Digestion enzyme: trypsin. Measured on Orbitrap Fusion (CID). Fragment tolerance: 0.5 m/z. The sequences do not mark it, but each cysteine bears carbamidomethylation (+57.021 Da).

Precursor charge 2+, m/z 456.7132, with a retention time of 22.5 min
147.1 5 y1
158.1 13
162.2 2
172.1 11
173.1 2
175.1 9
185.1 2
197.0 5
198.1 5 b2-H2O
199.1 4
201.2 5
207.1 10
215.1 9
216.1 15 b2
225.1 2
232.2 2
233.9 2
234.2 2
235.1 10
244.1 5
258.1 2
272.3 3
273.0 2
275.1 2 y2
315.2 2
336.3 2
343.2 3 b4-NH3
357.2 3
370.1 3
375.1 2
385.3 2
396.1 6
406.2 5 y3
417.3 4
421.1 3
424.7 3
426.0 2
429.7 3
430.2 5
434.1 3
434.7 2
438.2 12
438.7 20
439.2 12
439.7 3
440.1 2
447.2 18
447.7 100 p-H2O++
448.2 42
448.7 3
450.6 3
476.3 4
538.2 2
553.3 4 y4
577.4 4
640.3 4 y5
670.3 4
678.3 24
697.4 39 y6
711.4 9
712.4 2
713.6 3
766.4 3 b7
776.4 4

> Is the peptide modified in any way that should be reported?
No reportable modification.

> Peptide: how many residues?
It has 8 residues.

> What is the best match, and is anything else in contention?
1. TNGSFMQK, probability 99%

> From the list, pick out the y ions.
y1, y2, y3, y4, y5 and y6.